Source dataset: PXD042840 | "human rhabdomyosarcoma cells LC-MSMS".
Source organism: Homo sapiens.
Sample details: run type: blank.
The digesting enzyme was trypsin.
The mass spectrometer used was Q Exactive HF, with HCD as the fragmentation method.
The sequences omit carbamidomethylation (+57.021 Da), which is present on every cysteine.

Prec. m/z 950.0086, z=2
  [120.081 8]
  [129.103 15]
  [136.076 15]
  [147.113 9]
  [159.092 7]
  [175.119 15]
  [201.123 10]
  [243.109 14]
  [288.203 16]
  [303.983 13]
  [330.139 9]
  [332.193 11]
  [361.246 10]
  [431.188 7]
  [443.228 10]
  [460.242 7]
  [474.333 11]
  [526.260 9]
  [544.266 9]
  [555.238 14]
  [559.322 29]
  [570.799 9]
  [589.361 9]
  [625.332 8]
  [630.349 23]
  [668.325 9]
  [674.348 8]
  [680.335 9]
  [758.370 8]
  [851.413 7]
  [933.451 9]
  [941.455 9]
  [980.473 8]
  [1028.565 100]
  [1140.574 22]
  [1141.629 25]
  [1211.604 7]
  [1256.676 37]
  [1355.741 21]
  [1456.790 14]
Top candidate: LSNQTVDIPENVDITLK (confidence 99%)
Mass error: +1.6 ppm | Matched intensity: 60% | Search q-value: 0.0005 | From protein: Large ribosomal subunit protein uL6 (RPL9, P32969) | Protein positions: 5-21
Ions assigned:
129.103,y1-H2O
147.113,y1
201.123,b2
243.109,NQ internal
330.139,SNQ internal
361.246,y3
431.188,SNQT internal
443.228,b4
474.333,y4
526.260,b5-H2O
544.266,b5
589.361,y5
625.332,b6-H2O
668.325,PENVDI internal
758.370,b7
1028.565,y9
1141.629,y10
1211.604,b11
1256.676,y11
1355.741,y12
1456.790,y13